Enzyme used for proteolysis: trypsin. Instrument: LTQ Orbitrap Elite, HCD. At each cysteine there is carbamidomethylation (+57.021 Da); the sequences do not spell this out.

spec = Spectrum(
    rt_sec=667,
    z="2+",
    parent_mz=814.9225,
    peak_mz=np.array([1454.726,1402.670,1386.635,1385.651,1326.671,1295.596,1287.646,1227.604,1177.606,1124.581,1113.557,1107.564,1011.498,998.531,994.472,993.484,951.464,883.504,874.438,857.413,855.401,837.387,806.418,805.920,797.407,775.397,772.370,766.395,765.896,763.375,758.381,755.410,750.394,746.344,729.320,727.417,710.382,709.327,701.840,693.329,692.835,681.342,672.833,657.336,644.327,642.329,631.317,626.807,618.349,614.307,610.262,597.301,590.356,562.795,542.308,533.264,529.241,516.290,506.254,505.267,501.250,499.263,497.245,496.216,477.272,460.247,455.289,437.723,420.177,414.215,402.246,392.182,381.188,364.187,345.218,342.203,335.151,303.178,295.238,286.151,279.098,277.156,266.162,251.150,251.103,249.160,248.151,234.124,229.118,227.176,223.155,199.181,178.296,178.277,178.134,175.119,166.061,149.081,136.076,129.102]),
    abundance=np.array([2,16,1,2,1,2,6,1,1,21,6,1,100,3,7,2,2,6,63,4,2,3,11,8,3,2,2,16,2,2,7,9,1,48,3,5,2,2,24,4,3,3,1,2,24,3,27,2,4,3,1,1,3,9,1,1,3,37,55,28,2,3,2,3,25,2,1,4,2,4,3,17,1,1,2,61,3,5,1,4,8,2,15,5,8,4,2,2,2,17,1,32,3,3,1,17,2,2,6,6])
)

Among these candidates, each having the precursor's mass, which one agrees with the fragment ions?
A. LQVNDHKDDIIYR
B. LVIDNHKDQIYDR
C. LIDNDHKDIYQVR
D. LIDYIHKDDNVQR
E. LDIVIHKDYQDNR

D, that is, LIDYIHKDDNVQR. Counting the matched b and y ions gives 3 for A, 3 for B, 13 for C, 29 for D and 7 for E.

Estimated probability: 99%
Peaks accounted for: 175.119 = y1 | 303.178 = y2 | 402.246 = y3 | 516.290 = y4 | 631.317 = y5 | 746.344 = y6 | 874.438 = y7 | 437.723 = y7^2+ | 1011.498 = y8 | 506.254 = y8^2+ | 1124.581 = y9 | 562.795 = y9^2+ | 1287.646 = y10 | 644.327 = y10^2+ | 1402.670 = y11 | 701.840 = y11^2+ | 758.381 = y12^2+ | 227.176 = b2 | 342.203 = b3 | 505.267 = b4 | 618.349 = b5 | 755.410 = b6 | 883.504 = b7 | 998.531 = b8 | 1113.557 = b9 | 1227.604 = b10 | 614.307 = b10^2+ | 1326.671 = b11 | 1454.726 = b12 | 286.151 = y2-NH3 | 499.263 = y4-NH3 | 729.320 = y6-NH3 | 857.413 = y7-NH3 | 993.484 = y8-H2O | 994.472 = y8-NH3 | 497.245 = y8-H2O^2+ | 1107.564 = y9-NH3 | 1385.651 = y11-NH3 | 692.835 = y11-H2O^2+ | 693.329 = y11-NH3^2+ | 199.181 = a2 | 477.272 = a4 | 590.356 = a5 | 727.417 = a6 | 805.920 = p-H2O^2+ | 806.418 = p-NH3^2+ | 223.155 = internal IH-CO | 229.118 = internal ID | 249.160 = internal YI-CO | 251.103 = internal DY-CO | 251.150 = internal IH | 266.162 = internal HK | 277.156 = internal YI | 279.098 = internal DY | 381.188 = internal HKD | 392.182 = internal IDY | 414.215 = internal YIH | 496.216 = internal HKDD | 529.241 = internal DYIH | 542.308 = internal YIHK | 136.076 = imm Y